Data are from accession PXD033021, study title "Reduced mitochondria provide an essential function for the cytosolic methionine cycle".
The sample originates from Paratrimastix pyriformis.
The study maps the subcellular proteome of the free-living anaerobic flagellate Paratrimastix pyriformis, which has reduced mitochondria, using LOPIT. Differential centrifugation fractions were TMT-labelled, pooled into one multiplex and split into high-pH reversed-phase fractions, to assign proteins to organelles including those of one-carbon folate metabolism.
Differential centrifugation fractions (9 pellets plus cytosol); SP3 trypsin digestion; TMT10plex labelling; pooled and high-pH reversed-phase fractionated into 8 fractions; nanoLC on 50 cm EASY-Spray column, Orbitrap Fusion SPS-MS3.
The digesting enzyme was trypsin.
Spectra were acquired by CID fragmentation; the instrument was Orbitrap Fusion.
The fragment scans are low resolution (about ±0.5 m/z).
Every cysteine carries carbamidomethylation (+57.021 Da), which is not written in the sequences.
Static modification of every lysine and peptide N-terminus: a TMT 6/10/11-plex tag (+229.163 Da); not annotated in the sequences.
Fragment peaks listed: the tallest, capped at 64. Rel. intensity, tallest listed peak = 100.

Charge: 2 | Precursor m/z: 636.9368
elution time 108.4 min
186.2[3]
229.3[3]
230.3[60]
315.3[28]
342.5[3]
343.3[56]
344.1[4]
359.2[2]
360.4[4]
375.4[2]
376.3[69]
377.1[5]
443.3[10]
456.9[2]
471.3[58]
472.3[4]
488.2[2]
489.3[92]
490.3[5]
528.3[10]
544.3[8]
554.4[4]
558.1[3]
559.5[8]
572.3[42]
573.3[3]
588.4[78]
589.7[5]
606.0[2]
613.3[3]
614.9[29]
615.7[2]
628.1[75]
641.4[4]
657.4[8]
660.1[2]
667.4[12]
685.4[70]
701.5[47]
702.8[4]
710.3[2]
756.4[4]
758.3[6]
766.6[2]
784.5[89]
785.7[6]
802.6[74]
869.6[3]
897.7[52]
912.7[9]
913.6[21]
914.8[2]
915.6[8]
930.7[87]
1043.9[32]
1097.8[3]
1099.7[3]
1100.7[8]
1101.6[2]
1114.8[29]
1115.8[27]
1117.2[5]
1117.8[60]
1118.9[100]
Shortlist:
1. LQTLVLK [99%]
Formula: C54[13C]8H111N11[15N]2O14 | Monoisotopic mass: 1271.8583 Da | Error: +0.6 ppm | Intensity explained: 66% | Bonds covered: 6 of 6 | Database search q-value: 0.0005 | Observed mass: 1271.859 Da
Marked peaks:
315.3 → a1
343.3 → b1
359.2 → y1-NH3
376.3 → y1
377.1 → y1 iso1
443.3 → a2
471.3 → b2
489.3 → y2
490.3 → y2 iso1
544.3 → a3
554.4 → b3-H2O
572.3 → b3
573.3 → b3 iso1
588.4 → y3
628.1 → prec-H2O++
657.4 → a4
667.4 → b4-H2O
685.4 → b4
701.5 → y4
766.6 → b5-H2O
784.5 → b5
785.7 → b5 iso1
802.6 → y5
869.6 → a6
912.7 → y6-H2O
913.6 → y6-NH3
914.8 → y6-NH3 iso1
930.7 → y6